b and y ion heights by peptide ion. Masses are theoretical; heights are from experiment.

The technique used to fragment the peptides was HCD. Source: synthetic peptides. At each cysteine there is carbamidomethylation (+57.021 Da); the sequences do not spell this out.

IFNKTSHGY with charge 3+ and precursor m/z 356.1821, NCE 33
[182.081]=0.39 <y(1)>
[239.103]=0.39 <y(2)>
[261.160]=0.03 <b(2)>
[346.672]=0.09 <y(6)^2>
[376.162]=1.00 <y(3)>
[403.693]=0.21 <y(7)^2>
[463.194]=0.45 <y(4)>
[477.227]=0.10 <y(8)^2>
[564.241]=0.80 <y(5)>
[692.336]=0.53 <y(6)>
[806.379]=0.23 <y(7)>

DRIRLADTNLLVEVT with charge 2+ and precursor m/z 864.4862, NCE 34
[120.066]=0.04 <y(1)>
[219.134]=0.06 <y(2)>
[272.135]=0.04 <b(2)>
[420.738]=0.34 <b(7)^2>
[528.283]=0.20 <b(9)^2>
[541.320]=0.04 <b(4)>
[584.825]=0.42 <b(10)^2>
[641.367]=0.63 <b(11)^2>
[690.902]=0.37 <b(12)^2>
[725.442]=0.04 <b(6)>
[755.423]=1.00 <b(13)^2>
[804.957]=0.15 <b(14)^2>
[806.973]=0.15 <y(14)^2>
[840.469]=0.11 <b(7)>
[1055.559]=0.01 <b(9)>
[1281.727]=0.03 <b(11)>

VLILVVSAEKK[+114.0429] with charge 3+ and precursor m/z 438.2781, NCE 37
[131.081]=0.06 <y(1)^2>
[213.160]=1.00 <b(2)>
[261.156]=0.27 <y(1)>
[326.244]=0.45 <b(3)>
[389.251]=0.64 <y(2)>
[439.328]=0.11 <b(4)>
[518.293]=0.22 <y(3)>
[538.396]=0.02 <b(5)>
[589.330]=0.23 <y(4)>
[676.362]=0.69 <y(5)>
[775.431]=0.40 <y(6)>
[874.499]=0.16 <y(7)>
[987.583]=0.04 <y(8)>

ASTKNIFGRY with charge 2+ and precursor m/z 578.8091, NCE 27
[159.076]=0.05 <b(2)>
[182.081]=0.05 <y(1)>
[338.182]=0.02 <y(2)>
[388.219]=0.04 <b(4)>
[395.204]=0.16 <y(3)>
[449.251]=0.22 <y(7)^2>
[488.272]=0.16 <b(9)^2>
[499.775]=0.30 <y(8)^2>
[502.262]=0.12 <b(5)>
[542.272]=0.51 <y(4)>
[543.291]=0.33 <y(9)^2>
[615.346]=0.09 <b(6)>
[655.356]=0.34 <y(5)>
[762.414]=0.03 <b(7)>
[769.399]=1.00 <y(6)>
[897.494]=0.17 <y(7)>
[998.542]=0.10 <y(8)>
[1085.574]=0.01 <y(9)>

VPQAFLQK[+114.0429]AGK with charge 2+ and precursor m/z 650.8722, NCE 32
[147.113]=0.06 <y(1)>
[197.128]=0.09 <b(2)>
[204.134]=0.12 <y(2)>
[275.171]=0.10 <y(3)>
[325.187]=0.06 <b(3)>
[379.730]=0.01 <y(6)^2>
[396.224]=0.09 <b(4)>
[488.782]=0.01 <y(8)^2>
[517.309]=0.18 <y(4)>
[543.293]=0.03 <b(5)>
[552.812]=0.04 <y(9)^2>
[601.338]=1.00 <y(10)^2>
[645.368]=0.12 <y(5)>
[656.377]=0.03 <b(6)>
[758.452]=0.20 <y(6)>
[784.435]=0.03 <b(7)>
[905.520]=0.31 <y(7)>
[976.557]=0.52 <y(8)>
[1026.573]=0.02 <b(8)>
[1097.610]=0.02 <b(9)>
[1104.616]=0.22 <y(9)>
[1154.632]=0.01 <b(10)>
[1201.669]=0.05 <y(10)>

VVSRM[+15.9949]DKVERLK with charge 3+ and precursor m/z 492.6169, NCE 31
[147.113]=0.10 <y(1)>
[199.144]=0.14 <b(2)>
[322.708]=0.08 <y(5)^2>
[386.756]=0.12 <y(6)^2>
[416.298]=0.03 <y(3)>
[416.721]=0.06 <b(7)^2>
[466.255]=0.13 <b(8)^2>
[545.341]=0.23 <y(4)>
[595.837]=0.01 <y(9)^2>
[608.827]=0.03 <b(10)^2>
[639.353]=1.00 <y(10)^2>
[644.409]=0.31 <y(5)>
[665.369]=0.04 <b(11)^2>
[688.888]=0.55 <y(11)^2>
[704.340]=0.06 <b(6)>
[772.504]=0.03 <y(6)>
[832.435]=0.04 <b(7)>

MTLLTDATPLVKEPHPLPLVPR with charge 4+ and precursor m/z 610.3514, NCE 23
[233.095]=0.22 <b(2)>
[291.192]=0.03 <y(5)^2>
[346.180]=0.10 <b(3)>
[396.261]=0.04 <y(7)^2>
[459.264]=0.07 <b(4)>
[513.316]=0.19 <y(9)^2>
[531.328]=0.11 <y(14)^3>
[560.311]=0.01 <b(5)>
[565.010]=0.02 <y(15)^3>
[577.838]=0.02 <y(10)^2>
[581.377]=0.18 <y(5)>
[588.689]=0.04 <y(16)^3>
[620.010]=0.10 <b(17)^3>
[627.031]=0.15 <y(17)^3>
[641.885]=0.03 <y(11)^2>
[660.714]=0.83 <y(18)^3>
[675.338]=0.05 <b(6)>
[691.419]=0.03 <y(12)^2>
[698.409]=0.64 <y(19)^3>
[707.387]=0.03 <b(13)^2>
[736.103]=1.00 <y(20)^3>
[746.375]=0.02 <b(7)>
[755.429]=0.01 <b(21)^3>
[769.786]=0.41 <y(21)^3>
[791.514]=0.06 <y(7)>
[796.488]=0.18 <y(14)^2>
[824.442]=0.04 <b(15)^2>
[847.012]=0.02 <y(15)^2>
[882.530]=0.02 <y(16)^2>
[940.044]=0.01 <y(17)^2>
[990.568]=0.03 <y(18)^2>

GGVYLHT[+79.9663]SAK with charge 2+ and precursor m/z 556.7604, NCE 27
[147.113]=0.52 <y(1)>
[214.119]=0.79 <b(3)>
[218.150]=0.14 <y(2)>
[305.182]=0.23 <y(3)>
[368.673]=0.09 <y(6)^2>
[377.182]=0.54 <b(4)>
[450.205]=1.00 <y(7)^2>
[486.196]=0.11 <y(4)>
[490.266]=0.40 <b(5)>
[499.739]=0.39 <y(8)^2>
[623.255]=0.88 <y(5)>
[627.325]=0.33 <b(6)>
[736.339]=0.97 <y(6)>
[899.402]=0.90 <y(7)>
[966.408]=0.21 <b(9)>

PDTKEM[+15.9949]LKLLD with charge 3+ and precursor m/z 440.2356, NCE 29
[134.045]=0.69 <y(1)>
[213.087]=0.45 <b(2)>
[247.129]=0.49 <y(2)>
[286.140]=0.05 <b(5)^2>
[314.135]=0.13 <b(3)>
[360.213]=0.07 <y(3)>
[416.199]=0.05 <b(7)^2>
[442.230]=0.09 <b(4)>
[480.247]=0.51 <b(8)^2>
[503.286]=0.25 <y(8)^2>
[536.789]=0.53 <b(9)^2>
[553.810]=0.58 <y(9)^2>
[593.331]=0.20 <b(10)^2>
[601.392]=0.13 <y(5)>
[611.323]=1.00 <y(10)^2>
[748.427]=0.09 <y(6)>
[831.392]=0.09 <b(7)>
[877.470]=0.11 <y(7)>

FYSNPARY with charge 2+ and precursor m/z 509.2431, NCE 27
[182.081]=0.06 <y(1)>
[253.640]=0.02 <y(4)^2>
[311.139]=0.17 <b(2)>
[338.182]=0.01 <y(2)>
[398.171]=0.04 <b(3)>
[409.219]=0.01 <y(3)>
[435.709]=0.01 <y(7)^2>
[506.272]=0.30 <y(4)>
[620.315]=0.13 <y(5)>
[707.347]=1.00 <y(6)>
[836.405]=0.02 <b(7)>
[870.410]=0.14 <y(7)>

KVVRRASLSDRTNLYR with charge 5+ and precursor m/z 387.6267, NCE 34
[175.119]=1.00 <y(1)>
[338.182]=0.57 <y(2)>
[411.733]=0.27 <y(6)^2>
[451.266]=0.22 <y(3)>
[457.272]=0.11 <b(12)^3>
[469.246]=0.16 <y(7)^2>
[484.595]=0.03 <y(12)^3>
[495.287]=0.05 <b(13)^3>
[512.762]=0.46 <y(8)^2>
[556.830]=0.05 <b(10)^2>
[565.309]=0.14 <y(4)>
[569.304]=0.14 <y(9)^2>
[612.820]=0.11 <y(10)^2>
[648.339]=0.14 <y(11)^2>
[666.357]=0.14 <y(5)>

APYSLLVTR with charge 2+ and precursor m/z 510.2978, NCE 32
[169.097]=0.28 <b(2)>
[175.119]=0.07 <y(1)>
[276.167]=0.06 <y(2)>
[332.160]=0.05 <b(3)>
[375.235]=0.16 <y(3)>
[419.193]=0.04 <b(4)>
[474.779]=0.40 <y(8)^2>
[488.319]=0.35 <y(4)>
[532.277]=0.01 <b(5)>
[601.403]=0.26 <y(5)>
[688.435]=1.00 <y(6)>
[851.499]=0.79 <y(7)>
[948.551]=0.07 <y(8)>

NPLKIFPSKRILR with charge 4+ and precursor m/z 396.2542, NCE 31
[175.119]=0.06 <y(1)>
[288.203]=0.01 <y(2)>
[290.527]=0.11 <y(7)^3>
[325.187]=0.02 <b(3)>
[339.550]=0.02 <y(8)^3>
[343.245]=0.02 <y(5)^2>
[386.761]=0.16 <y(6)^2>
[401.287]=0.01 <y(3)>
[419.943]=0.06 <y(10)^3>
[435.288]=1.00 <y(7)^2>
[457.638]=0.03 <y(11)^3>
[489.989]=0.14 <y(12)^3>
[508.822]=0.25 <y(8)^2>
[565.364]=0.26 <y(9)^2>
[566.366]=0.06 <b(5)>
[629.411]=0.19 <y(10)^2>
[685.953]=0.07 <y(11)^2>

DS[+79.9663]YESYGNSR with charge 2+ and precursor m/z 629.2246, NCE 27
[175.119]=0.02 <y(1)>
[262.151]=0.05 <y(2)>
[283.033]=0.04 <b(2)>
[376.194]=0.05 <y(3)>
[433.215]=0.46 <y(4)>
[446.096]=0.02 <b(3)>
[488.212]=0.02 <y(8)^2>
[575.138]=0.02 <b(4)>
[596.279]=0.37 <y(5)>
[683.311]=1.00 <y(6)>
[812.353]=0.62 <y(7)>
[975.417]=0.06 <y(8)>